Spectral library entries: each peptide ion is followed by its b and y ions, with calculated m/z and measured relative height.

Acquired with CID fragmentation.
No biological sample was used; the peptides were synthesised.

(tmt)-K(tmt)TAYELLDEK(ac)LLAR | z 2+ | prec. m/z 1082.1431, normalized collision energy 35
359.24 = 3 y3
472.32 = 3 y4
587.43 = 26 b1
639.40 = 3 b7^2
642.43 = 25 y5
688.48 = 12 b2
696.91 = 18 b8^2
759.51 = 11 b3
761.43 = 12 b9^2
771.47 = 100 y6
846.48 = 43 b10^2
886.50 = 10 y7
903.03 = 22 b11^2
922.58 = 12 b4
959.57 = 3 b12^2
995.09 = 7 b13^2
999.58 = 9 y8
1051.62 = 28 b5
1112.67 = 21 y9
1164.70 = 16 b6
1241.71 = 9 y10
1277.79 = 13 b7
1392.81 = 78 b8
1404.77 = 11 y11
1475.81 = 11 y12
1521.86 = 12 b9
1576.86 = 20 y13
1691.96 = 4 b10
1805.05 = 3 b11
1918.13 = 2 b12
1989.17 = 7 b13

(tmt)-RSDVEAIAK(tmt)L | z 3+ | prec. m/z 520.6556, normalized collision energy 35
193.64 = 3 b1^2
237.16 = 2 b2^2
245.18 = 1 y2^2
294.67 = 100 b3^2
344.20 = 8 b4^2
386.27 = 2 b1
408.72 = 56 b5^2
437.28 = 2 y6^2
444.24 = 64 b6^2
486.82 = 15 y7^2
489.36 = 31 y2
500.78 = 53 b7^2
536.30 = 31 b8^2
560.40 = 57 y3
588.33 = 2 b3
673.48 = 16 y4
687.40 = 2 b4
714.93 = 2 b9^2
744.52 = 16 y5
816.44 = 5 b5
873.56 = 5 y6
887.48 = 10 b6
972.63 = 21 y7
1000.56 = 2 b7
1071.60 = 1 b8

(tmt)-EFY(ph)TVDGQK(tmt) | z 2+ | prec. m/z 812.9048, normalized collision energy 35
359.21 = 12 b1
376.28 = 13 y1
504.33 = 2 y2
506.28 = 6 b2
560.27 = 4 y7^2
561.36 = 100 y3
676.38 = 12 y4
749.31 = 12 b3
775.45 = 6 y5
850.36 = 4 b4
876.50 = 8 y6
949.43 = 6 b5
1064.45 = 92 b6
1119.53 = 4 y7
1121.48 = 3 b7
1249.53 = 9 b8
1266.60 = 11 y8

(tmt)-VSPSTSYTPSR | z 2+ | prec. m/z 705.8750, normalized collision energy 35
262.15 = 2 y2
329.24 = 36 b1
359.20 = 11 y3
416.27 = 44 b2
460.25 = 7 y4
600.36 = 5 b4
623.31 = 10 y5
788.44 = 13 b6
811.39 = 3 y7
898.43 = 8 y8
951.50 = 21 b7
995.48 = 80 y9
1052.55 = 51 b8
1082.51 = 100 y10
1236.63 = 20 b10

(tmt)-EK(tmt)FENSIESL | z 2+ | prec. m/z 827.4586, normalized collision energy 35
359.21 = 2 b1
553.82 = 10 b5^2
597.33 = 33 b6^2
653.87 = 32 b7^2
716.47 = 3 b2
718.40 = 100 b8^2
761.91 = 44 b9^2
863.54 = 1 b3
992.58 = 3 b4
1106.62 = 2 b5
1193.66 = 2 b6
1295.70 = 2 y9
1306.74 = 2 b7

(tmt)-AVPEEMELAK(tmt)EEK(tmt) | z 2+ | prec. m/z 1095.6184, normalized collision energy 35
376.28 = 10 y1
400.28 = 39 b2
505.32 = 9 y2
588.37 = 3 y6^2
626.37 = 7 b4
634.36 = 9 y3
652.89 = 1 y7^2
718.42 = 6 y8^2
755.41 = 13 b5
778.94 = 7 b10^2
782.94 = 7 y9^2
843.46 = 8 b11^2
847.46 = 2 y10^2
886.45 = 8 b6
895.98 = 67 y11^2
907.98 = 15 b12^2
945.52 = 38 y12^2
991.62 = 18 y4
1015.50 = 21 b7
1062.66 = 23 y5
1128.58 = 11 b8
1175.74 = 25 y6
1199.62 = 11 b9
1304.78 = 11 y7
1435.82 = 19 y8
1556.88 = 9 b10
1564.87 = 13 y9
1685.92 = 11 b11
1693.91 = 4 y10
1790.96 = 100 y11
1814.96 = 14 b12
1890.03 = 6 y12

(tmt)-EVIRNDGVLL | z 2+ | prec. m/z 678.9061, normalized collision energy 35
245.19 = 2 y2
359.21 = 6 b1
421.26 = 5 b5^2
458.28 = 6 b2
478.77 = 100 b6^2
499.80 = 4 y9^2
507.28 = 11 b7^2
516.30 = 1 y5
556.82 = 33 b8^2
571.37 = 7 b3
613.36 = 73 b9^2
727.47 = 2 b4
786.45 = 2 y7
899.53 = 4 y8
956.54 = 1 b6
998.60 = 7 y9
1013.56 = 2 b7
1112.63 = 6 b8

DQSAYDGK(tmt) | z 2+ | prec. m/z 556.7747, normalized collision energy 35
244.09 = 26 b2
331.12 = 8 b3
356.20 = 5 y4^2
376.28 = 25 y1
402.16 = 19 b4
433.30 = 56 y2
435.23 = 9 y6^2
499.26 = 10 y7^2
565.23 = 12 b5
680.25 = 38 b6
711.39 = 100 y4
737.27 = 5 b7
782.42 = 26 y5
869.46 = 52 y6

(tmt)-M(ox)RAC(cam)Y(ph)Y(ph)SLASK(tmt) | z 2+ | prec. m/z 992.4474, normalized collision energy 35
376.28 = 68 y1
377.21 = 33 b1
463.31 = 100 y2
489.25 = 2 y6^2
504.21 = 2 b5^2
533.31 = 51 b2
534.34 = 79 y3
604.34 = 30 b3
610.76 = 2 y7^2
647.43 = 26 y4
669.24 = 7 b7^2
690.78 = 7 y8^2
726.30 = 6 y9^2
734.46 = 21 y5
761.30 = 5 b9^2
764.37 = 18 b4
804.81 = 10 b10^2
977.49 = 21 y6
1007.40 = 9 b5
1220.52 = 8 y7
1250.43 = 10 b6
1337.47 = 12 b7
1380.55 = 13 y8
1450.55 = 21 b8
1451.59 = 58 y9
1521.59 = 51 b9
1607.69 = 11 y10
1608.62 = 18 b10

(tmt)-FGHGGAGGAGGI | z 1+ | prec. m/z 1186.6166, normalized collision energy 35
377.24 = 9 b1
431.22 = 2 y6
434.26 = 12 b2
502.26 = 1 y7
559.28 = 3 y8
571.32 = 60 b3
616.30 = 12 y9
628.34 = 45 b4
685.36 = 47 b5
753.36 = 31 y10
756.40 = 59 b6
810.39 = 44 y11
813.42 = 39 b7
870.44 = 69 b8
941.48 = 100 b9
998.50 = 58 b10
1055.52 = 73 b11